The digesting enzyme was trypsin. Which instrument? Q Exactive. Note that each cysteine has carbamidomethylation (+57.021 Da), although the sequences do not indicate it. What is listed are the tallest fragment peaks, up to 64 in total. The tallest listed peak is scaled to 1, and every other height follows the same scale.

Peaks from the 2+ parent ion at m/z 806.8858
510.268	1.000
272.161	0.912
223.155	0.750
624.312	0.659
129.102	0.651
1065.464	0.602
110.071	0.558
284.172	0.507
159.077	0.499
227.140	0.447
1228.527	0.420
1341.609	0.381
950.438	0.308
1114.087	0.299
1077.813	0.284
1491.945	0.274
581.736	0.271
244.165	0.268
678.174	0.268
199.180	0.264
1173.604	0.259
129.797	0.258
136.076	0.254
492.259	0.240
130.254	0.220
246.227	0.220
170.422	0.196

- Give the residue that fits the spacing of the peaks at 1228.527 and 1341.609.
  The two peaks differ by 113.082; this matches leucine or isoleucine (L/I), residue mass 113.084.

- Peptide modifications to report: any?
  No, there is none to report.

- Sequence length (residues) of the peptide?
  It has 13 residues.

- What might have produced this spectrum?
  SAILYDYYNPEHK
Confidence: 0.99

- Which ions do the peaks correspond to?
  110.071 → immonium H
129.102 → y1-H2O
136.076 → immonium Y
159.077 → b2
244.165 → a3
272.161 → b3
284.172 → y2
492.259 → y4-H2O
510.268 → y4
624.312 → y5
950.438 → y7
1065.464 → y8
1228.527 → y9
1341.609 → y10

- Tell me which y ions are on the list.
  y2, y4, y5, y7, y8, y9 and y10.

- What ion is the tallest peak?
  m/z 510.268, ion y4, the last 4 residues (PEHK), charge 1+.

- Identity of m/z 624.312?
  The peak at m/z 624.312 belongs to y5, i.e. the last 5 residues (NPEHK), charge 1+.